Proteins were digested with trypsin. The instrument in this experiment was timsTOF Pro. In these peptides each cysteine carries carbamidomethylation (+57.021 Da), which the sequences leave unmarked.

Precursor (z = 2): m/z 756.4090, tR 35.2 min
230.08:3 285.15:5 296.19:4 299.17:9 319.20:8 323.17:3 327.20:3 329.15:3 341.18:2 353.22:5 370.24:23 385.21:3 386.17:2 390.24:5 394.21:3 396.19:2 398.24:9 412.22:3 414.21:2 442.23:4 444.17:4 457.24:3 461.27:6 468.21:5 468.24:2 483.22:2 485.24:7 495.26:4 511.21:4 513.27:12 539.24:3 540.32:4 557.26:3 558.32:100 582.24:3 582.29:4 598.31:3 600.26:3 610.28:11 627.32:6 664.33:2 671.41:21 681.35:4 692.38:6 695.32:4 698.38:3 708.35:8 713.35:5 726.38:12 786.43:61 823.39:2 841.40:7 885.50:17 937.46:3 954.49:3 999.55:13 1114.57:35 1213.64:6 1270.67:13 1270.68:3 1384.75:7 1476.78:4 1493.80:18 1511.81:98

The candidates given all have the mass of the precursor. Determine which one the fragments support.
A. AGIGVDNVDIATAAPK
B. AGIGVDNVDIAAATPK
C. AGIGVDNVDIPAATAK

C, that is, AGIGVDNVDIPAATAK. The number of matched b and y ions is 16 for A, 16 for B and 19 for C.

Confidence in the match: confident
Peaks accounted for:
y3: 319.20
y4: 390.24
y5: 461.27
y6: 558.32
y7: 671.41
y8: 786.43
y9: 885.50
y10: 999.55
y11: 1114.57
y12: 1213.64
y13: 1270.67
y14²⁺: 692.38
b4: 299.17
b5: 398.24
b6: 513.27
b7: 627.32
b8: 726.38
b9: 841.40
b10: 954.49
y6-H2O: 540.32
y8-NH3²⁺: 385.21
y12-H2O²⁺: 598.31
b6-H2O: 495.26
b7-NH3: 610.28
b9-H2O: 823.39
b10-NH3: 937.46
a5: 370.24
a8: 698.38
p: 1511.81
int. DN: 230.08
int. VDN: 329.15
int. PAAT: 341.18
int. IPAA: 353.22
int. GVDN: 386.17
int. PAATA: 412.22
int. NVDI: 442.23
int. DNVD: 444.17